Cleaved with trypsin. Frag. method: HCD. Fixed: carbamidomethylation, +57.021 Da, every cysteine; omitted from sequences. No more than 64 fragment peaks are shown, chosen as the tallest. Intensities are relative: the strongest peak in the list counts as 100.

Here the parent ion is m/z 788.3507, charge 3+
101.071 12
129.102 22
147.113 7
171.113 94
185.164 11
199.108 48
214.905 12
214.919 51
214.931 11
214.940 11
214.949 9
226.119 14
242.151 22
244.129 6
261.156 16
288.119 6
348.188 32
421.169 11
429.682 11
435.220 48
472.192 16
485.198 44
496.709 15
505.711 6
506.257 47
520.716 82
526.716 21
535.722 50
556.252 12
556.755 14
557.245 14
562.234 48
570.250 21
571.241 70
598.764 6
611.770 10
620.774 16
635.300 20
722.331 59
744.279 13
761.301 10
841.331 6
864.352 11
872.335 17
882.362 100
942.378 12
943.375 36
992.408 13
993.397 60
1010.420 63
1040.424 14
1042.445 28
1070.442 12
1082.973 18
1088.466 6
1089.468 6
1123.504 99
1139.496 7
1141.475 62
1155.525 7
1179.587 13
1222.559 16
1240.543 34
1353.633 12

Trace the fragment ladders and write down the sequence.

The uncharged mass of the precursor at m/z 788.3507 (3+) is 2362.030 Da.

y-ion series, C-terminus onward, starting at 19.018 (water plus a proton):
y1 147.113: +128.095 = K
y2 261.156: +114.043 = N
y3 348.188: +87.032 = S
y4 435.220: +87.032 = S
y5 506.257: +71.037 = A
y6 635.300: +129.043 = E
y7 722.331: +87.031 = S
y8 882.362: +160.031 = C(+57.02)
y9 1010.420: +128.058 = Q
y10 1123.504: +113.084 = L/I
Delta mass, final y ion to intact peptide (MH+): 1239.53 = a gap that this step does not resolve

In the b series, reading runs from the N-terminus and begins at a proton (1.007):
b2 199.108: +198.101 = perhaps P + T (order unknown)
b ion 942.378: +743.270 = a gap that this step does not resolve
b ion 1070.442: +128.064 = Q
b ion 1141.475: +71.033 = A
b ion 1240.543: +99.068 = V
b ion 1353.633: +113.090 = L/I

Reading, N- to C-terminus: [198.101][743.270]QAVLQCSEASSNK (unresolved stretches are given as masses). Leu and Ile weigh the same, so both are written L.

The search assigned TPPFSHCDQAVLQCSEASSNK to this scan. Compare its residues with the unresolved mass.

198.101 Da is TP, whose residues add up to 198.100.
743.270 Da is PFSHC[+57.0215]D, whose residues add up to 743.270.
The whole peptide comes to 2362.032 Da, against 2362.030 measured.

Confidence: confident, 99%
Fragment matches:
101.07,imm Q
129.10,y1-H2O
147.11,y1
171.11,a2
199.11,b2
242.15,int(LQ)
244.13,y2-NH3
261.16,y2
288.12,int(SEA)
348.19,y3
435.22,y4
496.71,y9-H2O++
505.71,y9++
506.26,y5
526.72,b9-H2O++
535.72,b9++
562.23,b10-H2O++
571.24,b10++
611.77,b11-H2O++
620.77,b11++
635.30,y6
722.33,y7
744.28,int(PFSHCD)
864.35,y8-H2O
882.36,y8
942.38,b8
992.41,y9-H2O
993.40,y9-NH3
1010.42,y9
1042.45,a9
1070.44,b9
1082.97,y19++
1123.50,y10
1141.48,b10
1240.54,b11
1353.63,b12